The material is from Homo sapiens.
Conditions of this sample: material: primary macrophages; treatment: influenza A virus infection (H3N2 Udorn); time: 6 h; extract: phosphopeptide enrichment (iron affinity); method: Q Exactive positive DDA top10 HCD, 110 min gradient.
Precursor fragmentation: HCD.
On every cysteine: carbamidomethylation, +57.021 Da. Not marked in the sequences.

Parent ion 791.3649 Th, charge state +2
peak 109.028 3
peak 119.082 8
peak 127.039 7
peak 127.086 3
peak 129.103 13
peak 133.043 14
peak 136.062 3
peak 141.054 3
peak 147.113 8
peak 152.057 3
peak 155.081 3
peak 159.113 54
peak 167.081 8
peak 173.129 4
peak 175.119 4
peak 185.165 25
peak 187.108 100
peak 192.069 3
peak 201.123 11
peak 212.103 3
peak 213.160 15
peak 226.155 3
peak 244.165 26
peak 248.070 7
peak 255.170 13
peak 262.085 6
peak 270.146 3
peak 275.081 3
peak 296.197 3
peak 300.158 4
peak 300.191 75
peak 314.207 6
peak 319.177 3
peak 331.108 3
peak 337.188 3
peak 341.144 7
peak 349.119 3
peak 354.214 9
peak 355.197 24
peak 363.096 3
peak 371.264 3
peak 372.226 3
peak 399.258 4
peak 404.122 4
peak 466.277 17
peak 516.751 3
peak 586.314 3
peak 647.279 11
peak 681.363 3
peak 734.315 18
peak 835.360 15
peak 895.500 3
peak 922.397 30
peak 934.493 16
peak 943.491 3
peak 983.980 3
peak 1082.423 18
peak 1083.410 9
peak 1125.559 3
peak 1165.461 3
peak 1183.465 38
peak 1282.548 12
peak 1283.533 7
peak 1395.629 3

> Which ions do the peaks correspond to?
129.103 -> y1-H2O, 133.043 -> Imm-C(cam), 147.113 -> y1, 159.113 -> a2, 173.129 -> int(VT-CO), 185.165 -> int(VL-CO), 187.108 -> b2, 201.123 -> int(VT), 213.160 -> int(VL), 226.155 -> y2-H2O, 244.165 -> y2, 248.070 -> int(CS), 262.085 -> int(TC), 296.197 -> int(LVT-H2O), 300.191 -> b3, 314.207 -> int(LVT), 331.108 -> int(TCS-H2O), 341.144 -> int(DQP), 349.119 -> int(TCS), 354.214 -> y3-H2O, 355.197 -> y3-NH3, 363.096 -> int(SCD), 371.264 -> a4, 372.226 -> y3, 399.258 -> b4, 404.122 -> int(CDQ), 647.279 -> y5, 734.315 -> y6, 835.360 -> y7, 922.397 -> y8, 1082.423 -> y9, 1165.461 -> y10-H2O, 1183.465 -> y10, 1282.548 -> y11, 1395.629 -> y12

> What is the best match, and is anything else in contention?
* SVLVTCSTSCDQPK, firm

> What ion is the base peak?
m/z 187.108 is assigned as b2, that is, the first 2 residues (SV), charge 1+.